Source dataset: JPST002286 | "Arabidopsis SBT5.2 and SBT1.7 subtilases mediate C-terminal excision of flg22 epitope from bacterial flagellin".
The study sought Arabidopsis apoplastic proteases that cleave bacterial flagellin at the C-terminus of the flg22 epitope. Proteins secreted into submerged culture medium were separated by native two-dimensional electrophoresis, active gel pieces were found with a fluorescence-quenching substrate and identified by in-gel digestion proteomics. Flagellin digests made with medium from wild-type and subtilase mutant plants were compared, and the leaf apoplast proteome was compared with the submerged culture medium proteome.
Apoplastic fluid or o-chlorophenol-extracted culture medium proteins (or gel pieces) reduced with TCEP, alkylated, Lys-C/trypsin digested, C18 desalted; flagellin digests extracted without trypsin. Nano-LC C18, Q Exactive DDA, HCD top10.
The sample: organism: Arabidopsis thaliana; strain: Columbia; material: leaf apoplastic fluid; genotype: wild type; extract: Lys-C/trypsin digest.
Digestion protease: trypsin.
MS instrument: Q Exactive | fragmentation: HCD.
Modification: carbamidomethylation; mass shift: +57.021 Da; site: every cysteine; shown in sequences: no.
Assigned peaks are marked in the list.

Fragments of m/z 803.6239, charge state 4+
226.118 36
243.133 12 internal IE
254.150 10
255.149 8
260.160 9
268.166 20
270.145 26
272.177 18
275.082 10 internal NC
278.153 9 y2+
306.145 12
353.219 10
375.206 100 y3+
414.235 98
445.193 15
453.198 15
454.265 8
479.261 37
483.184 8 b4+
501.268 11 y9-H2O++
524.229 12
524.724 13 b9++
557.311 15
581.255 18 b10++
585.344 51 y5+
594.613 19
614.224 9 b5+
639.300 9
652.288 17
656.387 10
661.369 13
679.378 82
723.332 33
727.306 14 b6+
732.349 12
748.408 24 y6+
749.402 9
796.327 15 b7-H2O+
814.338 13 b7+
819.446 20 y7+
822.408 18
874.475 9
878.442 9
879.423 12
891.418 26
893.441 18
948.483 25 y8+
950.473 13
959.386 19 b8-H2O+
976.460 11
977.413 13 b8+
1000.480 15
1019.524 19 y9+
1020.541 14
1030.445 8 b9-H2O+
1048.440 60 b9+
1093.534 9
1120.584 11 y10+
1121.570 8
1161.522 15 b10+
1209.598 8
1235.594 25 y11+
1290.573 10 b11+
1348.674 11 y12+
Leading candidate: ESHEMLSYAIEEGINCIDTAEAYPIPMK, probability 0.99
PTMs: only the fixed ones
Matched intensity: 43%
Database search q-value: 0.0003
Precursor neutral mass: 3210.466 Da
Residues the ladder does not order: E1-E4, E12-C16, P24-I25, M27-K28